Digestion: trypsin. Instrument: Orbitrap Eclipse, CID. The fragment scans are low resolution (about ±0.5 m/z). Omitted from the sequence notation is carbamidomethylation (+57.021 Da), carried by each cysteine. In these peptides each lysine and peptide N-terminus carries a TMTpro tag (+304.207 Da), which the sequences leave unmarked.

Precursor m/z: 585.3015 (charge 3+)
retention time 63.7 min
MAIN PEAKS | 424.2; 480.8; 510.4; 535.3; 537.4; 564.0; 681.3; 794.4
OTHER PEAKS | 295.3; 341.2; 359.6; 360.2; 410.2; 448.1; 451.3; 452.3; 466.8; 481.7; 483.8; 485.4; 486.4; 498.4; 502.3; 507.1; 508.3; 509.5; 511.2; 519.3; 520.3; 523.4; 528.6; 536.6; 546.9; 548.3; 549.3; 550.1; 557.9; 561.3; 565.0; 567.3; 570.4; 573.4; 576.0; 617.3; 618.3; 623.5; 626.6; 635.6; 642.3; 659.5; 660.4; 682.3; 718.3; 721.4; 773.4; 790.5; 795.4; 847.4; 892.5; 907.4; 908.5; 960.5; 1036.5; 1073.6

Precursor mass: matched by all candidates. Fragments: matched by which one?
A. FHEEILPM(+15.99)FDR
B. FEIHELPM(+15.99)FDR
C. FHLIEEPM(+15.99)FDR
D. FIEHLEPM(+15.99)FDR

Answer: A, FHEEILPM(+15.99)FDR. The counts of b and y ions that match are 17 for A, 10 for B, 8 for C and 8 for D.

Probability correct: 99%
Fragment matches:
341.2 → y5(2+)
359.6 → b3(2+)
424.2 → a1 or b4(2+)
452.3 → b1
480.8 → b5(2+)
537.4 → b6(2+)
561.3 → a2
659.5 → b8(2+)
681.3 → y5
682.3 → y5+i
718.3 → b3
790.5 → b10(2+)
794.4 → y6
795.4 → y6+i
847.4 → b4
907.4 → y7
908.5 → y7+i
960.5 → b5
1036.5 → y8
1073.6 → b6